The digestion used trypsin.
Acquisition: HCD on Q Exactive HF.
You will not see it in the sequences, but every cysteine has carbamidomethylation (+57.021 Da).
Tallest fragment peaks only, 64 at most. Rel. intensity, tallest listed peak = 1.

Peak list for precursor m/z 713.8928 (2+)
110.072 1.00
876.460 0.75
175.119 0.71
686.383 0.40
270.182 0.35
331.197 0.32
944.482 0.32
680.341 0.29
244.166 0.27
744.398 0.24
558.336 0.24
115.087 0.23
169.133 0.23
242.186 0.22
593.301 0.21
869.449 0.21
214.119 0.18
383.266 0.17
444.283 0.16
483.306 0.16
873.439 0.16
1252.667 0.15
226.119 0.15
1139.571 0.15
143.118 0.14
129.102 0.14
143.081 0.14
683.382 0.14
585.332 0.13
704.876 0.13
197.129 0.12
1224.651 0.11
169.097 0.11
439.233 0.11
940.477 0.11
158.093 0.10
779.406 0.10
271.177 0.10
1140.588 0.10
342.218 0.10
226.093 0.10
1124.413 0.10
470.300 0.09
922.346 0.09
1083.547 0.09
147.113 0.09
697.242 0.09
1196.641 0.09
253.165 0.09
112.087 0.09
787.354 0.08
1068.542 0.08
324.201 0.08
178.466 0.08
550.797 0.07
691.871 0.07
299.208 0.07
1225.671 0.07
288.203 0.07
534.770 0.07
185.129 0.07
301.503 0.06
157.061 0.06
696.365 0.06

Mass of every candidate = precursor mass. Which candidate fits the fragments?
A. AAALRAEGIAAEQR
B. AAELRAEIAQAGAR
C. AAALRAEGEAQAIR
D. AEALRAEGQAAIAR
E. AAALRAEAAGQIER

Result: C, AAALRAEGEAQAIR. The b and y ions that match come to 10 for A, 4 for B, 17 for C, 5 for D and 10 for E.

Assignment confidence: 0.99
Peaks accounted for: 175.119 is y1+; 944.482 is y9+; 744.398 is y7+; 558.336 is y5+; 115.087 is a2+; 869.449 is b9+; 214.119 is b3+; 483.306 is b5+; 873.439 is y8+; 1252.667 is b13+; 1139.571 is b12+; 143.081 is b2+; 683.382 is b7+; 704.876 is p-H2O++; 940.477 is b10+; 158.093 is y1-NH3+; 271.177 is y2-NH3+; 342.218 is y3-NH3+; 1083.547 is y10-NH3+; 1196.641 is y11-NH3+; 112.087 is immonium R-NH3; 1068.542 is b11+; 550.797 is y10++; 288.203 is y2+; 534.770 is b11++